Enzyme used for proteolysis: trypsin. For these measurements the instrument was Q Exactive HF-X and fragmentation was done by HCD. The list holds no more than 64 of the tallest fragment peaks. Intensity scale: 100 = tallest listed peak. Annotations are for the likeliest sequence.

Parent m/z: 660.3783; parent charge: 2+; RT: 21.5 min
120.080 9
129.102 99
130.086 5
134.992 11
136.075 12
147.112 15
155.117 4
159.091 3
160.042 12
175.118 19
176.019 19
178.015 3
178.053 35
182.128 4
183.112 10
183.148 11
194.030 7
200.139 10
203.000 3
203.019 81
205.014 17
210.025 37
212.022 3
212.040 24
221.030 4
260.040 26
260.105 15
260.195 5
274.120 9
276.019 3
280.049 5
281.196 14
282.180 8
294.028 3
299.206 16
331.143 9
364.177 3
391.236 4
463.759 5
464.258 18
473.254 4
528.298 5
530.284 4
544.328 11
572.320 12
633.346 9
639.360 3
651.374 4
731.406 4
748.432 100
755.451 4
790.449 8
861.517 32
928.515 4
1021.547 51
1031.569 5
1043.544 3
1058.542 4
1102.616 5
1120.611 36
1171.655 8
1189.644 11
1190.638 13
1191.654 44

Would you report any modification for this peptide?
Yes, record carbamidomethylation on C4.

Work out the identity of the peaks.
- 136.075: imm(Y)
- 175.118: y1
- 182.128: b2-H2O
- 183.112: b2-NH3
- 200.139: b2
- 281.196: b3-H2O
- 282.180: b3-NH3
- 299.206: b3
- 331.143: internal-AVC(cam)
- 544.328: a5
- 572.320: b5
- 651.374: y5
- 731.406: y6-NH3
- 748.432: y6
- 861.517: y7
- 1021.547: y8
- 1120.611: y9
- 1191.654: y10

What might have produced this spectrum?
KAVC(cam)LPSILYR
How sure: secure